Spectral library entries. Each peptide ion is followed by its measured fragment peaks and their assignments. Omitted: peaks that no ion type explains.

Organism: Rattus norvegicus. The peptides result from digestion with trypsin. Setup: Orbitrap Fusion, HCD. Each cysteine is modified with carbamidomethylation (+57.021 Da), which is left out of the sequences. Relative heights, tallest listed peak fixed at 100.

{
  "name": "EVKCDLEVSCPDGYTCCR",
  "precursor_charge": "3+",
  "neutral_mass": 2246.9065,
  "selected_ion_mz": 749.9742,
  "peaks": [[133.043,28,"C(cam) immonium"],[175.118,7,"y1"],[201.124,8,"a2"],[213.087,9,"int PD"],[248.069,6,"int SC"],[495.176,9,"y3"],[514.698,42,"y8^2"],[594.712,8,"y9^2"],[596.227,21,"y4"],[745.354,13,"b6"],[759.288,6,"y5"],[816.311,37,"y6"],[874.397,26,"b7"],[931.337,22,"y7"],[973.471,9,"b8"],[1010.379,6,"y8-H2O"],[1011.372,7,"y8-NH3"],[1028.391,100,"y8"],[1042.489,9,"b9-H2O"],[1060.490,7,"b9"],[1188.410,9,"y9"],[1275.449,10,"y10"]]
}
Confidence: 99%

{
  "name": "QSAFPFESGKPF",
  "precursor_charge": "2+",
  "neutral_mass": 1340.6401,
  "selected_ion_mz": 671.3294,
  "peaks": [[120.081,100,"F immonium"],[186.123,13,"int GK"],[188.103,11,"a2"],[198.087,15,"b2-H2O"],[199.072,9,"b2-NH3"],[216.097,41,"b2"],[245.128,16,"y2-H2O"],[263.139,83,"y2"],[269.125,23,"b3-H2O"],[270.108,5,"b3-NH3"],[273.154,13,"int SGK"],[287.135,46,"b3"],[374.171,29,"int PFE"],[391.233,4,"y3"],[402.197,4,"int ESGK"],[406.208,8,"a4"],[416.192,23,"b4-H2O"],[434.207,10,"b4"],[448.256,5,"y4"],[454.729,39,"y8^2"],[518.225,9,"int PFESG"],[535.291,15,"y5"],[646.318,96,"y6-H2O"],[662.317,21,"prec-H2O^2"],[662.820,21,"prec-NH3^2"],[664.332,14,"y6"],[789.359,7,"b7-H2O"],[793.384,16,"y7-H2O"],[890.440,4,"y8-H2O"],[908.450,83,"y8"],[1055.519,15,"y9"],[1061.504,20,"b10-H2O"],[1126.554,8,"y10"],[1213.591,6,"y11"]]
}
Confidence: 99%

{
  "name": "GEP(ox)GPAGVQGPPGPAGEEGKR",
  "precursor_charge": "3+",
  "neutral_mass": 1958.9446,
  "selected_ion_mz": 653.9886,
  "peaks": [[127.086,5,"int GP-CO"],[155.082,5,"int GP"],[159.076,35,"a2"],[171.077,14,"int P(ox)G"],[175.119,9,"y1"],[187.071,26,"b2"],[252.135,4,"int GPP"],[268.130,4,"int P(ox)GP"],[309.157,4,"int GPPG"],[338.175,5,"y6^2"],[339.167,15,"int P(ox)GPA"],[357.140,4,"b4"],[360.236,5,"y3"],[396.188,14,"int P(ox)GPAG"],[422.219,37,"y8^2"],[489.278,6,"y4"],[495.255,25,"int P(ox)GPAGV"],[499.255,15,"y10^2"],[507.219,7,"b6-H2O"],[510.266,4,"int PAGVQG"],[547.783,62,"y11^2"],[554.284,5,"y18^3"],[564.243,5,"b7-H2O"],[576.293,32,"y12^2"],[591.967,100,"y19^3"],[618.320,5,"y5"],[631.317,7,"y13-H2O^2"],[631.813,17,"y13-NH3^2"],[640.321,12,"y13^2"],[640.823,12,"y13^2+i"],[663.314,5,"b8-H2O"],[675.340,27,"y6"],[689.858,8,"y14^2"],[718.367,22,"y15^2"],[746.377,17,"y7"],[753.883,6,"y16^2"],[802.413,28,"y17^2"],[830.923,15,"y18^2"],[843.432,37,"y8"],[866.399,5,"b10"],[878.941,4,"y19-NH3^2"],[887.448,86,"y19^2"],[900.450,27,"y9"],[997.505,67,"y10"],[1094.554,14,"y11"],[1151.581,18,"y12"]]
}
Confidence: 90%

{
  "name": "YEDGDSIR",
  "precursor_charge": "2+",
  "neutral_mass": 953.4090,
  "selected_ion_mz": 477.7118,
  "peaks": [[136.076,100,"Y immonium"],[175.118,15,"y1"],[265.118,47,"a2"],[293.113,11,"b2"],[375.237,11,"y3"],[547.283,25,"y5"],[662.309,75,"y6"],[773.340,9,"y7-H2O"],[791.353,41,"y7"]]
}
Confidence: 98%